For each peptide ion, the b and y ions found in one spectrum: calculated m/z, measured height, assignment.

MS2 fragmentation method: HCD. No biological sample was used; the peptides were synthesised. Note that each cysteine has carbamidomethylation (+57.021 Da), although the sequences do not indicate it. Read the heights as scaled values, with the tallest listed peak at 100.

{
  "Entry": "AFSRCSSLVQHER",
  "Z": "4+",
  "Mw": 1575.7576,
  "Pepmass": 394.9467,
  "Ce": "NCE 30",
  "ions": [[175.119,32,"y1"],[219.113,8,"b2"],[221.114,12,"y3++"],[304.162,22,"y2"],[334.677,12,"y5++"],[391.219,3,"y6++"],[434.735,2,"y7++"],[441.220,62,"y3"],[453.558,29,"y11+++"],[502.581,13,"y12+++"],[569.279,100,"y4"],[668.347,46,"y5"],[679.833,3,"y11++"],[781.432,4,"y6"],[909.425,3,"b8"]]
}

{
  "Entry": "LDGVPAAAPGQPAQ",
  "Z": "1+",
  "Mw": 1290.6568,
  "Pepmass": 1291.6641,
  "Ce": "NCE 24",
  "ions": [[147.076,1,"y1"],[218.114,1,"y2"],[315.166,6,"y3"],[385.208,1,"b4"],[443.225,1,"y4"],[482.261,1,"b5"],[500.246,1,"y5"],[553.298,1,"b6"],[597.299,100,"y6"],[624.335,2,"b7"],[668.336,21,"y7"],[695.372,12,"b8"],[739.373,5,"y8"],[792.425,1,"b9"],[810.410,1,"y9"],[849.446,1,"b10"],[907.463,30,"y10"],[977.505,29,"b11"],[1006.532,1,"y11"],[1063.553,2,"y12"],[1074.558,1,"b12"],[1145.595,4,"b13"],[1178.580,1,"y13"]]
}

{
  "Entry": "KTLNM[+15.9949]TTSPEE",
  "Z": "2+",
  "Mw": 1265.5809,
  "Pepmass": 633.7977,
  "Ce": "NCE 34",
  "ions": [[148.060,38,"y1"],[230.150,2,"b2"],[277.103,8,"y2"],[302.660,1,"b5++"],[343.234,3,"b3"],[353.184,1,"b6++"],[374.156,100,"y3"],[403.707,1,"b7++"],[447.223,1,"b8++"],[457.277,2,"b4"],[461.188,13,"y4"],[495.750,1,"b9++"],[560.271,2,"b10++"],[562.235,1,"y5"],[604.312,3,"b5"],[663.283,1,"y6"],[705.360,3,"b6"],[806.408,7,"b7"],[893.440,29,"b8"],[990.492,1,"b9"],[1119.535,5,"b10"]]
}

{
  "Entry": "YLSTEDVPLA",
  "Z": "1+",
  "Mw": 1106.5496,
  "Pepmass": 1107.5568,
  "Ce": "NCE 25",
  "ions": [[203.139,1,"y2"],[277.155,4,"b2"],[300.192,44,"y3"],[364.187,5,"b3"],[399.260,10,"y4"],[465.234,2,"b4"],[594.277,10,"b5"],[709.304,60,"b6"],[808.372,100,"b7"],[831.409,1,"y8"],[905.425,6,"b8"],[1018.509,11,"b9"]]
}

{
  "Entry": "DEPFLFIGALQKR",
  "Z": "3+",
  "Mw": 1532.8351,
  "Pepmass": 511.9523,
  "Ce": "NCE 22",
  "ions": [[245.077,20,"b2"],[336.711,1,"y6++"],[342.130,1,"b3"],[393.253,1,"y7++"],[431.272,17,"y3"],[466.787,3,"y8++"],[523.329,6,"y9++"],[596.864,7,"y10++"],[645.390,100,"y11++"],[672.415,2,"y6"],[785.499,1,"y7"],[932.568,1,"y8"],[1045.652,1,"y9"]]
}

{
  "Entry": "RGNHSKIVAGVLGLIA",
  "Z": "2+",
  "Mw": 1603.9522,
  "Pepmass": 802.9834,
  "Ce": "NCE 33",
  "ions": [[203.139,16,"y2"],[446.759,7,"b8++"],[465.232,14,"b4"],[482.278,18,"b9++"],[510.789,25,"b10++"],[560.323,45,"b11++"],[616.865,25,"b12++"],[645.375,95,"b13++"],[680.359,8,"b6"],[701.917,100,"b14++"],[758.460,13,"b15++"],[793.443,15,"b7"],[892.511,17,"b8"],[963.548,19,"b9"],[1020.570,7,"b10"],[1119.638,16,"b11"],[1232.722,7,"b12"],[1289.744,8,"b13"],[1402.828,10,"b14"]]
}

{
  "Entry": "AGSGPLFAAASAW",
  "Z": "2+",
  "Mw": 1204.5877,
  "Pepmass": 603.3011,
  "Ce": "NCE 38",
  "ions": [[129.066,4,"b2"],[205.097,100,"y1"],[216.098,2,"b3"],[273.119,3,"b4"],[276.134,28,"y2"],[363.166,2,"y3"],[370.172,2,"b5"],[434.203,2,"y4"],[483.256,6,"b6"],[630.325,8,"b7"],[701.362,7,"b8"],[772.399,4,"b9"]]
}

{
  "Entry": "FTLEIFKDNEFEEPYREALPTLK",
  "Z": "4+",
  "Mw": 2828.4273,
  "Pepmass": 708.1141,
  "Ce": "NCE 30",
  "ions": [[147.113,27,"y1"],[249.123,33,"b2"],[260.197,14,"y2"],[458.297,24,"y4"],[491.250,8,"b4"],[594.343,16,"y10++"],[658.864,17,"y11++"],[693.685,8,"y17+++"],[723.385,19,"y12++"],[742.707,21,"y18+++"],[780.402,22,"y19+++"],[796.920,19,"y13++"],[823.416,42,"y20+++"],[823.737,52,"b20+++"],[861.111,62,"y21+++"],[861.441,100,"y14++"],[894.794,16,"y22+++"],[895.115,22,"b22+++"],[918.462,8,"y15++"],[975.976,19,"y16++"],[1040.023,9,"y17++"],[1113.557,13,"y18++"],[1170.099,5,"y19++"]]
}

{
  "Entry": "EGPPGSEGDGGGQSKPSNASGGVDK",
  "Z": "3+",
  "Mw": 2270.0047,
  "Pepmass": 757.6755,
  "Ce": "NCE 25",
  "ions": [[147.113,6,"y1"],[187.071,8,"b2"],[262.140,4,"y2"],[284.124,9,"b3"],[381.177,3,"b4"],[466.228,4,"y10++"],[573.791,6,"y12++"],[637.820,3,"y13++"],[723.353,22,"y16++"],[780.866,10,"y17++"],[809.377,56,"y18++"],[873.898,39,"y19++"],[917.414,37,"y20++"],[931.448,28,"y10"],[945.925,61,"y21++"],[994.451,100,"y22++"]]
}

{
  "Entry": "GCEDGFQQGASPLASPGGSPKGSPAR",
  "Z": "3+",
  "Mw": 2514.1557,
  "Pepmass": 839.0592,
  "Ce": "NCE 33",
  "ions": [[175.119,21,"y1"],[218.059,16,"b2"],[343.209,12,"y3"],[356.709,5,"y7++"],[457.246,7,"y10++"],[462.129,7,"b4"],[487.262,16,"y5"],[505.773,46,"y11++"],[549.289,24,"y12++"],[584.807,12,"y13++"],[666.219,5,"b6"],[689.875,44,"y15++"],[712.410,26,"y7"],[733.392,14,"y16++"],[768.910,7,"y17++"],[794.277,5,"b7"],[797.421,20,"y18++"],[861.450,8,"y19++"],[913.485,9,"y10"],[1010.538,100,"y11"],[1097.570,51,"y12"],[1168.607,23,"y13"],[1378.744,21,"y15"]]
}

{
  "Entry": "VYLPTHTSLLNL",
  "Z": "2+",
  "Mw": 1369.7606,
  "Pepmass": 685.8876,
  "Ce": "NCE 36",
  "ions": [[132.102,11,"y1"],[246.145,23,"y2"],[263.139,100,"b2"],[359.229,2,"y3"],[376.223,6,"b3"],[574.324,1,"b5"],[636.353,2,"y11++"],[660.393,2,"y6"],[711.382,5,"b6"],[797.452,6,"y7"],[812.430,8,"b7"],[899.462,15,"b8"],[995.552,17,"y9"],[1012.546,17,"b9"],[1108.636,7,"y10"],[1125.630,7,"b10"],[1239.673,3,"b11"]]
}